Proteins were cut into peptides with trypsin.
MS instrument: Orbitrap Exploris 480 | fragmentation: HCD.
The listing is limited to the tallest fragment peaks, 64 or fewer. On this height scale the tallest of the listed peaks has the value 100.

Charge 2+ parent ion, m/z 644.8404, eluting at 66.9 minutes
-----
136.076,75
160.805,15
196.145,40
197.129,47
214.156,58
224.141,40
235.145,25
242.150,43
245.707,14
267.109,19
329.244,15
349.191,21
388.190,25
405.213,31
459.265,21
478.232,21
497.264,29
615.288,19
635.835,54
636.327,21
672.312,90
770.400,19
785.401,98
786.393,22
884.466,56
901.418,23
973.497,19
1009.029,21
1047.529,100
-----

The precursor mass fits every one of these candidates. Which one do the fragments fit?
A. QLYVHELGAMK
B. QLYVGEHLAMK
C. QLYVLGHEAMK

C, namely QLYVLGHEAMK. Ion types: b and y; matched: 6 for A, 6 for B and 9 for C.

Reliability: confident, 99%
Peak identities:
349.191 → y3
478.232 → y4
615.288 → y5
672.312 → y6
785.401 → y7
884.466 → y8
1047.529 → y9
242.150 → b2
405.213 → b3
224.141 → b2-H2O
388.190 → b3-NH3
497.264 → b9-H2O^2
214.156 → a2
635.835 → p-H2O^2
636.327 → p-NH3^2
267.109 → int HE
136.076 → immonium Y